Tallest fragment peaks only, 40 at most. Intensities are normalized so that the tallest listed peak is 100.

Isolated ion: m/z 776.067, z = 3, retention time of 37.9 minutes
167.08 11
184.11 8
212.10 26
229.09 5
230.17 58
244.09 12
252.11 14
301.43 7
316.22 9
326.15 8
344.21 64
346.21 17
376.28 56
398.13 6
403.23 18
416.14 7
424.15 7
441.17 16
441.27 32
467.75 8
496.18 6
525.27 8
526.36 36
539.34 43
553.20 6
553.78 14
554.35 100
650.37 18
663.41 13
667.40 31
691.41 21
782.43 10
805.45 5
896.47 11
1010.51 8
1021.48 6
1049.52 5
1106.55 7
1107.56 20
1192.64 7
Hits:
  [TMT6plex]-NPLHNEDGLPNNDQYK[TMT6plex], confident
PTMs: a TMT 6/10/11-plex tag on the N-terminus and a TMT 6/10/11-plex tag on K16
Formula: C95[13C]8H158N26[15N]2O33
Theoretical neutral mass: 2325.1755 Da
Matched intensity: 94%
Bonds covered: 15 of 15
Protein's organism: Mus musculus
Order not shown by the fragments: none
Peak annotations: {"554.35": "b3", "344.21": "b1", "230.17": "intact tag", "376.28": "y1", "539.34": "y2", "526.36": "a3", "441.27": "b2", "667.40": "y3", "212.10": "internal PN", "691.41": "b4", "1107.56": "y7", "650.37": "y3-NH3", "403.23": "b5++", "346.21": "b4++", "441.17": "internal PNND", "252.11": "internal HN", "553.78": "b8++", "663.41": "a4", "244.09": "internal NE", "896.47": "y5", "782.43": "y4", "316.22": "a1", "326.15": "internal PNN", "525.27": "b7++", "467.75": "b6++", "1010.51": "y6", "184.11": "internal PN-CO", "1106.55": "b8", "416.14": "internal NEDG", "496.18": "internal HNED", "229.09": "internal NN", "1049.52": "b7", "805.45": "b5"}

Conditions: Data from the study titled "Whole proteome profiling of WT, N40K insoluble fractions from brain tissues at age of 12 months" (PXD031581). The sample was taken from Mus musculus. Sample conditions: run type: fraction series; material: hippocampus; time: 12 months of age; extract: RIPA-insoluble fraction (8 M urea, 2% SDS); tmt mix: wild type and N40K transgenic; fraction: 36. Proteolysis: trypsin. Peptides were fragmented with HCD and the spectra were recorded on Q Exactive HF.